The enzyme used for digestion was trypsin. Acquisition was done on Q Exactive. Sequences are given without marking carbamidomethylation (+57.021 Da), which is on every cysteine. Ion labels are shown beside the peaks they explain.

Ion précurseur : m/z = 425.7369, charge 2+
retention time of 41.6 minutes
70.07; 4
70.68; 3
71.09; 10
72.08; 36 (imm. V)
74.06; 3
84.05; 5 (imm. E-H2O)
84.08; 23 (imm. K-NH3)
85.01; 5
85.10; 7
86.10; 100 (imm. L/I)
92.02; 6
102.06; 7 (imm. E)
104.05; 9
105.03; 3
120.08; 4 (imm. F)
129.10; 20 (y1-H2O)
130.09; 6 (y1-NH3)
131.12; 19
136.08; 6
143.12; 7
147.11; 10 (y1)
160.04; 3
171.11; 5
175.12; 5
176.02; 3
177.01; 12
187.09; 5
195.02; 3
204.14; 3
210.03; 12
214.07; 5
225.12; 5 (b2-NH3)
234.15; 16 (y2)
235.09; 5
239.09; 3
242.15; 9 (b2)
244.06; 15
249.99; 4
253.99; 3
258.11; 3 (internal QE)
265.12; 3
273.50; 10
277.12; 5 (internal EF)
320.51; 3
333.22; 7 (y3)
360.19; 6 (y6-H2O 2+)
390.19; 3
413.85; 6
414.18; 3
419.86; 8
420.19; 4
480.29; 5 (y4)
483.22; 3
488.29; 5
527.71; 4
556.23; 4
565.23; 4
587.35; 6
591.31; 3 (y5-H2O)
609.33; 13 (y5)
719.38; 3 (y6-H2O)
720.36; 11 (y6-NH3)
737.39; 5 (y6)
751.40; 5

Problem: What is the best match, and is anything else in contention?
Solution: LQEFVSK
Certainty: 0.99

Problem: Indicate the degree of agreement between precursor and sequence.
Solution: The m/z calculates to 425.7371, so the error is -0.4 ppm.

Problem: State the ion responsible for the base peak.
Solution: For m/z 86.10, the assignment is imm. L/I: the immonium ion of leucine or isoleucine.